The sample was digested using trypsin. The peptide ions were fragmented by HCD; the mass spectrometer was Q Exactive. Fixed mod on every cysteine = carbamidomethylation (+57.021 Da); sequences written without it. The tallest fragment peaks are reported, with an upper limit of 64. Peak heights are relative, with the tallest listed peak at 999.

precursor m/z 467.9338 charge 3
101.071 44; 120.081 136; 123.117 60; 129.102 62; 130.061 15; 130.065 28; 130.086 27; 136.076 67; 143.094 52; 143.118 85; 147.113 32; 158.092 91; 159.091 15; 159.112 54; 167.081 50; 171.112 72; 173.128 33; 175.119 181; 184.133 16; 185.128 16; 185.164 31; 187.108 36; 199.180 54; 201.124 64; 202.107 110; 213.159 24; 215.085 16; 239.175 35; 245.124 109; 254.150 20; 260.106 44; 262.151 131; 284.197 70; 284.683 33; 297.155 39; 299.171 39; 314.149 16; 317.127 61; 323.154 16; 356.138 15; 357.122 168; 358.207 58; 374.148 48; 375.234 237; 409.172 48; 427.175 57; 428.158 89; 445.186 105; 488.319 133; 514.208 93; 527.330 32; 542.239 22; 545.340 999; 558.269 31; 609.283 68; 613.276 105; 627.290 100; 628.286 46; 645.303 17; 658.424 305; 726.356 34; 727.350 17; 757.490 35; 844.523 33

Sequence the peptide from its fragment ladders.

The 3+ precursor at m/z 467.9338 corresponds to a neutral mass of 1400.780 Da.

From the C-terminus, the y series, with water plus one proton (19.018) as its origin:
y1 175.119: +156.101 = R
y2 262.151: +87.032 = S
y3 375.234: +113.083 = L/I
y4 488.319: +113.085 = L/I
y5 545.340: +57.021 = G
y6 658.424: +113.084 = L/I
y7 757.490: +99.066 = V
y8 844.523: +87.033 = S
MH+ exceeds the last y ion by 557.26, corresponding to residues not identified by this step

b fragments, read from the N-terminus, starting with one proton (1.007):
b2 260.106: +259.099 = a gap that may be C(+57.02) + V, or M + Q (this step gives no order)
b3 374.148: +114.042 = N
b4 445.186: +71.038 = A
b5 558.269: +113.083 = L/I
b6 645.303: +87.034 = S

Result: {259.099}NALSVLGLLSR, incomplete where a mass is shown. Each L may be isoleucine.

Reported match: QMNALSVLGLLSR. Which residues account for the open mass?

Gap 259.099 -> QM (259.099)
Peptide mass: 1400.781 Da (calculated).

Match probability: 0.99
Peak labels:
175.119	y1 +R
262.151	y2 +S
375.234	y3 +L
488.319	y4 +L
545.340	y5 +G
658.424	y6 +L
757.490	y7 +V
844.523	y8 +S
260.106	b2 +QM
374.148	b3 +N
445.186	b4 +A
558.269	b5 +L
645.303	b6 +S
158.092	y1-NH3
245.124	y2-NH3
358.207	y3-NH3
527.330	y5-H2O
356.138	b3-H2O
357.122	b3-NH3
427.175	b4-H2O
428.158	b4-NH3
627.290	b6-H2O
726.356	b7-H2O
727.350	b7-NH3
101.071	a1
143.118	int(LG-CO)
159.112	int(SV-CO)
171.112	int(LG)
173.128	int(LS-CO)
185.128	int(AL)
185.164	int(VL-CO)
187.108	int(SV)
201.124	int(LS)
213.159	int(VL)
284.197	int(LGL)
299.171	int(NAL)
317.127	int(MNA)